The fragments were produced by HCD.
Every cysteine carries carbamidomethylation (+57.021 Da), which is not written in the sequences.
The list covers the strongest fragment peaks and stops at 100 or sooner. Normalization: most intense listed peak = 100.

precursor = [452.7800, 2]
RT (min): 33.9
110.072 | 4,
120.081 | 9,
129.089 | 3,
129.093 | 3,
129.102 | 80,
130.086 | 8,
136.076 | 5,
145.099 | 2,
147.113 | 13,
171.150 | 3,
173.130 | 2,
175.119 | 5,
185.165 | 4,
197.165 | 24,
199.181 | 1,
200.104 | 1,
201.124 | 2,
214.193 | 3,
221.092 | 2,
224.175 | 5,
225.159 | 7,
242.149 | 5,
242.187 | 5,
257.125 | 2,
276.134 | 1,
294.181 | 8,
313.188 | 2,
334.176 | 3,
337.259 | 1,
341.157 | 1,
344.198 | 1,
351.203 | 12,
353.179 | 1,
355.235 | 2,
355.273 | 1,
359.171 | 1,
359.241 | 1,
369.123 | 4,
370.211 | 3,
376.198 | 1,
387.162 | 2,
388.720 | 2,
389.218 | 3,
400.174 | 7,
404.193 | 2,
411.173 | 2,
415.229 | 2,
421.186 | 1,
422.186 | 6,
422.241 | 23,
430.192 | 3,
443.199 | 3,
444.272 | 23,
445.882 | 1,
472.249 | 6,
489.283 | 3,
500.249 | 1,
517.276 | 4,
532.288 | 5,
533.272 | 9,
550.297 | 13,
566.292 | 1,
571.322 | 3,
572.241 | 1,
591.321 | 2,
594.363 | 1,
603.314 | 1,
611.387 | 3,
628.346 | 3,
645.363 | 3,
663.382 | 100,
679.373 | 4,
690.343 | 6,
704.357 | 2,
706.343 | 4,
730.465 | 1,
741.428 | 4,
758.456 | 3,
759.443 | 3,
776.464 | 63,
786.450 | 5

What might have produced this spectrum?
KILQAGFK [90%]

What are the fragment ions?
y1 = 147.113, y2 = 294.181, y3 = 351.203, y4 = 422.241, y5 = 550.297, y6 = 663.382, y7 = 776.464, b2 = 242.187, b3 = 355.273, b6 = 611.387, b7 = 758.456, y1-H2O = 129.102, y1-NH3 = 130.086, y3-NH3 = 334.176, y5-NH3 = 533.272, y7-NH3 = 759.443, b2-H2O = 224.175, b2-NH3 = 225.159, b3-H2O = 337.259, b6-NH3 = 594.363, b7-NH3 = 741.428, a2 = 214.193, a7 = 730.465, precursor-NH3²⁺ = 444.272, int. QA = 200.104, int. LQ = 242.149, int. QAG = 257.125, int. AGF = 276.134, int. LQA = 313.188, int. ILQ = 355.235, int. LQAG = 370.211, int. QAGF = 404.193, immonium F = 120.081

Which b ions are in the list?
b2, b3, b6 and b7.

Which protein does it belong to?
Microtubule-associated protein RP/EB family member 1 (MAPRE1, Q15691), residues 76 to 83.